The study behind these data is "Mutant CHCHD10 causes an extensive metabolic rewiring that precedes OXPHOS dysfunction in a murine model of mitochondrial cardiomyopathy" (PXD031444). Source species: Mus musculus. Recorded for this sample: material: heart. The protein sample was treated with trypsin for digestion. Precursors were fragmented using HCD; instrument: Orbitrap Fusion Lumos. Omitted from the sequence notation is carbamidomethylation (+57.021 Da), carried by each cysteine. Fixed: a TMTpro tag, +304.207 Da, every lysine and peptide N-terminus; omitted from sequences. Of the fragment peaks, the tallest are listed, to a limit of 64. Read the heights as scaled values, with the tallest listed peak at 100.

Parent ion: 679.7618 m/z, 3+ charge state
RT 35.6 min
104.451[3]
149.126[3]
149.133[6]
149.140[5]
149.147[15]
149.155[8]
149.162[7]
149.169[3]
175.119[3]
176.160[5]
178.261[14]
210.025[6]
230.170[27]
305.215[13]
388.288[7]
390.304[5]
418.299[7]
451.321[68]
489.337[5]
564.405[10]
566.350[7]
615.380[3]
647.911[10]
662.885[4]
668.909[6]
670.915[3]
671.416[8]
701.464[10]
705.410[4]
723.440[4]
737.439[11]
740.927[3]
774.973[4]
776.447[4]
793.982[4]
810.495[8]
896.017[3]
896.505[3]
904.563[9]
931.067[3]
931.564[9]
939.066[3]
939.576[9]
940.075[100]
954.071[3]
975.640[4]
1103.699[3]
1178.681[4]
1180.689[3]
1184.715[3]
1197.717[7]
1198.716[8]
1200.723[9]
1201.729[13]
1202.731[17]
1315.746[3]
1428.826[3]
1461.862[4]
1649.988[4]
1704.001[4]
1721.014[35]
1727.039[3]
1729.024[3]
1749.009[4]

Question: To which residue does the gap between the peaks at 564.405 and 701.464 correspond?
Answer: With a residue mass of 137.059, histidine (H) matches the gap of 137.059.

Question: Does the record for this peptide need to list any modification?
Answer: The answer is no.

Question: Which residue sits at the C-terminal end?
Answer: K, that is, lysine.

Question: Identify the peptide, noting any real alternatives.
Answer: IASEAQKHLK (confident)

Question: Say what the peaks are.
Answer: y1 451.32; y2 564.41; y3 701.46; y8++ 774.97; y9++ 810.50; b1 418.30; b2 489.34; b4 705.41; b5 776.45; b7++ 668.91; b8++ 737.44; b9++ 793.98; a1 390.30; whole tag 305.22

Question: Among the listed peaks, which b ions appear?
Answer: b1, b2, b4, b5, b7, b8 and b9.